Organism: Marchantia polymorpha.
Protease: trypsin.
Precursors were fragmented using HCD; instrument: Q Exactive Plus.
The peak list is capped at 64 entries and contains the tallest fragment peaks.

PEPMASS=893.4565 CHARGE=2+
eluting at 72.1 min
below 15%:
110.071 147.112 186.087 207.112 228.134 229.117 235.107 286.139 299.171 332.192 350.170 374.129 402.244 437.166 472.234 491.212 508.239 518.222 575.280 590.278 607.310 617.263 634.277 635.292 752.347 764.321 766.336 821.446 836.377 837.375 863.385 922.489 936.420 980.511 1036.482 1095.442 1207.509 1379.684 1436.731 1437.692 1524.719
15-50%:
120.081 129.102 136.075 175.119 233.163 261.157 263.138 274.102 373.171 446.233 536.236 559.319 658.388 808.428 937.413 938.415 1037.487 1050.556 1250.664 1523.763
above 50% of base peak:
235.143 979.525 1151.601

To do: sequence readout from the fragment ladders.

With a charge of 2+, the precursor at m/z 893.4565 amounts to 1784.898 Da as a neutral molecule.

Reading from the C-terminal end, the y series starts at water plus a proton (19.018):
y1 147.112: +128.094 = K
y2 261.157: +114.045 = N
y3 332.192: +71.035 = A
y4 446.233: +114.041 = N
y5 559.319: +113.086 = L/I
y6 658.388: +99.069 = V
y7 821.446: +163.058 = Y
y8 922.489: +101.043 = T
y9 979.525: +57.036 = G
y10 1050.556: +71.031 = A
y11 1151.601: +101.045 = T
y12 1250.664: +99.063 = V
y ion 1436.731: +186.067 = possibly W, or A + D, or E + G
y ion 1523.763: +87.032 = S
Subtract the last y ion from the whole peptide (MH+): 262.14 = possibly V + Y

b ladder (N-terminus first), start = proton (1.007):
b2 263.138: +262.131 = possibly V + Y
b3 350.170: +87.032 = S
b ion 536.236: +186.066 = possibly W, or A + D, or E + G
b ion 635.292: +99.056 = V

Sequence with mass gaps: {262.131}S{186.066}VTAGTYVLNANK. Each L may be isoleucine.

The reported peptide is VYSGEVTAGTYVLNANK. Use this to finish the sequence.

- VY: calculated 262.132, observed 262.131
- GE: calculated 186.064, observed 186.066
Total: 1784.894 Da calculated, 1784.898 Da from the precursor.

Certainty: near certain
Assigned peaks:
- y1-H2O+, 129.102
- imm Y, 136.075
- y1+, 147.112
- NA internal, 186.087
- LN internal, 228.134
- EV internal, 229.117
- a2+, 235.143
- y2+, 261.157
- b2+, 263.138
- SGE internal, 274.102
- GEV internal, 286.139
- LNA internal, 299.171
- y3+, 332.192
- b3+, 350.170
- SGEV internal, 373.171
- YSGE internal, 437.166
- y4+, 446.233
- a5+, 508.239
- b5-H2O+, 518.222
- b5+, 536.236
- y5+, 559.319
- a6+, 607.310
- b6+, 635.292
- y6+, 658.388
- y7+, 821.446
- y8+, 922.489
- y9+, 979.525
- y10+, 1050.556
- y11+, 1151.601
- y12+, 1250.664
- y14+, 1436.731
- b14-NH3+, 1437.692
- y15+, 1523.763